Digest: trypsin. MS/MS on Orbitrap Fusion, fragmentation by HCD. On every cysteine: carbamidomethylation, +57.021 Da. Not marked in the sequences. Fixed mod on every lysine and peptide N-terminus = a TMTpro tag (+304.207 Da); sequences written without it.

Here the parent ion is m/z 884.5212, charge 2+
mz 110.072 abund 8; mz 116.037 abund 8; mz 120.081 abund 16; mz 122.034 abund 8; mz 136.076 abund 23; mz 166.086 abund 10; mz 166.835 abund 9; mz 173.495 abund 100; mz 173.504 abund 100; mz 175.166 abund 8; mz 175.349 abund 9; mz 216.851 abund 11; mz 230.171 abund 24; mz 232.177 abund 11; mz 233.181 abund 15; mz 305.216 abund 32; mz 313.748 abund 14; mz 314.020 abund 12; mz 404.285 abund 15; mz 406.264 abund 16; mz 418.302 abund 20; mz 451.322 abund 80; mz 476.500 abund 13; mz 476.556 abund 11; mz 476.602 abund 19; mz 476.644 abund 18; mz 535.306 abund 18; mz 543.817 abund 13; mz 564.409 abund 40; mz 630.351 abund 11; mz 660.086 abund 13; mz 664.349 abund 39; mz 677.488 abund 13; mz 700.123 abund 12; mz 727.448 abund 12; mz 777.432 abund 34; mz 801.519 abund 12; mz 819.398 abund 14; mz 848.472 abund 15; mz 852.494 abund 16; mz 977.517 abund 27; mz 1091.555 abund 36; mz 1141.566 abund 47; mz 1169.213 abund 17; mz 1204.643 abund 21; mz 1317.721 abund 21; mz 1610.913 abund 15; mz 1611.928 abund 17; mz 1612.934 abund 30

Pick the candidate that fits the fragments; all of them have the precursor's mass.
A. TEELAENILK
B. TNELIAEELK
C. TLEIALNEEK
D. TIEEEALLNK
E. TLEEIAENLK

Candidate A, TEELAENILK. b and y ions matched to peaks: 12 for A, 5 for B, 3 for C, 5 for D and 6 for E.

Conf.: 99%
Matched peaks: 451.322 y1+; 564.409 y2+; 664.349 b3+; 1091.555 b7+; 777.432 b4+; 305.216 tag ion; 977.517 b6+; 1204.643 b8+; 1317.721 b9+; 535.306 b2+; 406.264 b1+; 848.472 b5+; 677.488 y3+